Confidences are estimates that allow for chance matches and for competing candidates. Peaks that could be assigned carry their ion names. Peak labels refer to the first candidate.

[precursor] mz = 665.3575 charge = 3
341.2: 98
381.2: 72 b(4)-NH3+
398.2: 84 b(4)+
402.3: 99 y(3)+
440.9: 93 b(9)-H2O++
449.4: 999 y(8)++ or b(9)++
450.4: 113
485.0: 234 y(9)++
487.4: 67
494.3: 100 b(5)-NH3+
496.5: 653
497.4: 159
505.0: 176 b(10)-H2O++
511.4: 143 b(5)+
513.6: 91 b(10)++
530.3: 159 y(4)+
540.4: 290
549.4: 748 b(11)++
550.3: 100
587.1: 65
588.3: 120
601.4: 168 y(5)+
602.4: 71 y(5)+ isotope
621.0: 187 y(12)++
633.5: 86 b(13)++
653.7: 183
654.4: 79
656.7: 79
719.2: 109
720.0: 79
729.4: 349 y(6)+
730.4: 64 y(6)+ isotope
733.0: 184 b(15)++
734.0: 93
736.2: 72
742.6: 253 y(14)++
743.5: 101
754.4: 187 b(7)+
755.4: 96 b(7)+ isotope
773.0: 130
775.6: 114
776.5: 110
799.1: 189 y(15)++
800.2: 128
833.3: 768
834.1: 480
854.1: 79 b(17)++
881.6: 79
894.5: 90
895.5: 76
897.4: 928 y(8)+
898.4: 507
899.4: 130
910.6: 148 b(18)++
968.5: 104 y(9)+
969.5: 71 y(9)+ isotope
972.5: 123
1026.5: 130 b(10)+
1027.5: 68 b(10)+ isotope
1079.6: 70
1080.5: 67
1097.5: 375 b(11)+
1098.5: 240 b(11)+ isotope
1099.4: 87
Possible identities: {"QIGVIGWGSQAPAQAQNLR": "firm, 99%"}
Modified residues: none | Elemental formula: C87H140N28O26 | Monoisotopic mass: 1993.0494 Da | Precursor error: +0.7 ppm | Share of listed intensity explained: 56% | Bonds covered: 11 of 18 | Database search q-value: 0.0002 | Precursor neutral mass: 1993.051 Da

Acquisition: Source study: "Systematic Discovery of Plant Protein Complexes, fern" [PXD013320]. The sample was obtained from Ceratopteris richardii. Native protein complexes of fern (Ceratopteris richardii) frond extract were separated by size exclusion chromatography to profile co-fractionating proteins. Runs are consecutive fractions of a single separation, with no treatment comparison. Conditions of this sample: run type: fraction series; material: frond extract; extract: native extract, size exclusion chromatography. Cleaved with trypsin. Measured on Orbitrap Fusion. Fragment masses are of low resolution, good to about 0.5 m/z.